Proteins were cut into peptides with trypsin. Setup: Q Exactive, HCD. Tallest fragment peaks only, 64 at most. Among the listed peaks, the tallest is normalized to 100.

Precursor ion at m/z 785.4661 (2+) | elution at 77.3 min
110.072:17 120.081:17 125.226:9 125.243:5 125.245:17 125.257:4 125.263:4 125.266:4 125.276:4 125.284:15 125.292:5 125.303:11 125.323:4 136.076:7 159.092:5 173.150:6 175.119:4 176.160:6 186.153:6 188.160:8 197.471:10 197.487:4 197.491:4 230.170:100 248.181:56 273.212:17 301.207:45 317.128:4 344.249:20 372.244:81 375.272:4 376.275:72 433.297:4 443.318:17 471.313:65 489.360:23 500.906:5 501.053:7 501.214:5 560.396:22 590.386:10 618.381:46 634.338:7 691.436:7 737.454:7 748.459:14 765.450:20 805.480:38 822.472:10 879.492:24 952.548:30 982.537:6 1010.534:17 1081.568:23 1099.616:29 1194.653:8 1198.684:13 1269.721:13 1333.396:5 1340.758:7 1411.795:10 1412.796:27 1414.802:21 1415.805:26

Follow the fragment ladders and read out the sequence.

The precursor, m/z 785.4661 with charge state 2+, has neutral mass 1568.918 Da.

The y ladder begins at 19.018 (water plus a proton) and is read from the C-terminus:
y1 376.275: +357.257 = K(+229.16)
y2 489.360: +113.085 = L/I
y3 560.396: +71.036 = A
y4 691.436: +131.040 = M
y5 748.459: +57.023 = G
y6 805.480: +57.021 = G
y7 952.548: +147.068 = F
y8 1099.616: +147.068 = F
y9 1198.684: +99.068 = V
y10 1269.721: +71.037 = A
Mass difference, last y ion to MH+: 300.20 = A with the terminal +229.16

Take a proton (1.007) as the start and read the b series from the N-terminus:
b1 301.207: +300.200 = A with the terminal +229.16
b2 372.244: +71.037 = A
b3 471.313: +99.069 = V
b4 618.381: +147.068 = F
b5 765.450: +147.069 = F
b6 822.472: +57.022 = G
b7 879.492: +57.020 = G
b8 1010.534: +131.042 = M
b9 1081.568: +71.034 = A
b10 1194.653: +113.085 = L/I
Taking water and the last b ion from MH+ leaves 357.26 = K(+229.16)

So the match is (tmt)-AAVFFGGMAIK(tmt), and its mass works out to 1568.915 Da. These steps cannot tell L from I.

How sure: firm
Interpreted peaks:
| m/z | ion |
|---|---|
| 230.17 | cleaved tag |
| 372.24 | b2 |
| 376.28 | y1 |
| 471.31 | b3 |
| 618.38 | b4 |
| 301.21 | b1 |
| 805.48 | y6 |
| 952.55 | y7 |
| 1099.62 | y8 |
| 879.49 | b7 |
| 489.36 | y2 |
| 1081.57 | b9 |
| 560.40 | y3 |
| 344.25 | a2 |
| 765.45 | b5 |
| 273.21 | a1 |
| 1010.53 | b8 |
| 120.08 | F immonium |
| 443.32 | a3 |
| 748.46 | y5 |
| 1269.72 | y10 |
| 1198.68 | y9 |
| 590.39 | a4 |
| 822.47 | b6 |
| 1194.65 | b10 |
| 737.45 | a5 |
| 691.44 | y4 |
| 982.54 | a8 |
| 317.13 | int(GGMA) |